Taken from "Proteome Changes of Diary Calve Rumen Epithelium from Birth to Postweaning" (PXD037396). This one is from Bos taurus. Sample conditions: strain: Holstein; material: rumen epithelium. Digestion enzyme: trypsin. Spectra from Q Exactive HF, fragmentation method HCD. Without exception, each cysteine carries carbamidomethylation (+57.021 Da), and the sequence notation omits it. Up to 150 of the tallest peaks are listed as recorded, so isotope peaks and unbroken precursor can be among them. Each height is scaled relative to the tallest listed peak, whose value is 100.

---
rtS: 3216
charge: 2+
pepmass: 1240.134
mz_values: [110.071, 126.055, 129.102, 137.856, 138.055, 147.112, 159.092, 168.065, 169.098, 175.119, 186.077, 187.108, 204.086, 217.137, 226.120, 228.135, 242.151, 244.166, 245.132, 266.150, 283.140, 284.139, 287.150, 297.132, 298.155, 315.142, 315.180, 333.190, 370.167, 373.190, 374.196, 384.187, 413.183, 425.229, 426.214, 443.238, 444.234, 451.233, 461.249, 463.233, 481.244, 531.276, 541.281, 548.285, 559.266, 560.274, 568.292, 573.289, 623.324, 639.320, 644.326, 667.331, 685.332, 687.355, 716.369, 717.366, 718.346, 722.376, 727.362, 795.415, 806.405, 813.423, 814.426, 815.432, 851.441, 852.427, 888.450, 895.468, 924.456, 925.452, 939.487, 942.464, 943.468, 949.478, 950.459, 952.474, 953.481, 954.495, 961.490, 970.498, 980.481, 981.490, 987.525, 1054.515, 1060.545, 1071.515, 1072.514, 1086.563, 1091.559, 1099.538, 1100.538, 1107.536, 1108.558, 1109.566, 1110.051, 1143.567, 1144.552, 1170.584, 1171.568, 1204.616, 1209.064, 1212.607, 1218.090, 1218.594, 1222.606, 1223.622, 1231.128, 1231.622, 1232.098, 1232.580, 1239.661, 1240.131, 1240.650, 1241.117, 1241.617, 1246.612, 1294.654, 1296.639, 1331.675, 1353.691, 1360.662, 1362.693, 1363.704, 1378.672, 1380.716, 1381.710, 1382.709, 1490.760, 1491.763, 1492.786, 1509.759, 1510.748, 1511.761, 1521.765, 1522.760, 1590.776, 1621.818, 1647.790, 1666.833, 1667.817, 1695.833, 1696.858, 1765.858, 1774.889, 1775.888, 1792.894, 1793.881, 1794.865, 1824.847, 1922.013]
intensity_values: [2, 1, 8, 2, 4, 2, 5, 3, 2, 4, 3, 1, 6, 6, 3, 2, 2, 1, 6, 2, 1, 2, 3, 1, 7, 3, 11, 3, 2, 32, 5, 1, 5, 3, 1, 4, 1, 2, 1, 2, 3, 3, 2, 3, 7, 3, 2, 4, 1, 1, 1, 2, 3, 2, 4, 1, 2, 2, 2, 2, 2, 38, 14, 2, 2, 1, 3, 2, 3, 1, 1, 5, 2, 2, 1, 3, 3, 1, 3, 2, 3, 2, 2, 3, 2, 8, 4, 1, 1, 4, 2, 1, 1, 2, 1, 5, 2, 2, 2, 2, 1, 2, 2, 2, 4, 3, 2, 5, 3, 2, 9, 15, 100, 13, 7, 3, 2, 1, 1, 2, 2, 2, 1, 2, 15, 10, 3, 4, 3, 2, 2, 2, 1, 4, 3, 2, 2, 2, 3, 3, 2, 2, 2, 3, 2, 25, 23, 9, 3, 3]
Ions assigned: [(147.11, "y1 +K"), (333.19, "y2 +W"), (461.25, "y3 +Q"), (548.29, "y4 +S"), (716.37, "y6 +PA"), (813.42, "y7 +P"), (942.46, "y8 +E"), (1071.52, "y9 +E"), (1170.58, "y10 +V"), (1380.72, "y12 +PL"), (1509.76, "y13 +E"), (1695.83, "y14 +W"), (1792.89, "y15 +P"), (245.13, "b2 +MI"), (373.19, "b3 +Q"), (559.27, "b4 +W"), (687.36, "b5 +K"), (970.50, "b7 +PW"), (1099.54, "b8 +E"), (1666.83, "b13"), (129.10, "y1-H2O"), (315.18, "y2-H2O"), (443.24, "y3-H2O"), (795.42, "y7-H2O"), (924.46, "y8-H2O"), (1362.69, "y12-H2O"), (1774.89, "y15-H2O"), (888.45, "y15-NH3++"), (1109.57, "y18-NH3++"), (952.47, "b7-H2O"), (217.14, "a2"), (531.28, "a4"), (1231.13, "precursor-H2O++"), (1231.62, "precursor-NH3++"), (1240.13, "precursor++"), (169.10, "internal PA"), (242.15, "internal IQ"), (266.15, "internal PPA"), (284.14, "internal PW"), (287.15, "internal QW-CO"), (315.14, "internal QW"), (384.19, "internal PASQ"), (413.18, "internal PWE"), (159.09, "imm(W)"), (374.20, "b3 13C"), (560.27, "b4 13C"), (717.37, "y6 13C"), (814.43, "y7 13C"), (815.43, "y7 13C2"), (925.45, "y8-H2O 13C"), (943.47, "y8 13C"), (953.48, "b7-H2O 13C"), (1072.51, "y9 13C"), (1100.54, "b8 13C"), (1363.70, "y12-H2O 13C"), (1381.71, "y12 13C"), (1382.71, "y12 13C2"), (1775.89, "y15-H2O 13C")]
Leading candidate: MIQWKPWEPLVEEPPASQWK
Posterior probability: 99%
Molecular formula: C118H171N27O30S
Monoisotopic mass: 2478.2406 Da
Bond coverage: 16 of 19
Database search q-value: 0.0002
Organism: Bos taurus
Order not shown by the fragments: M1-I2, P9-L10, P15-A16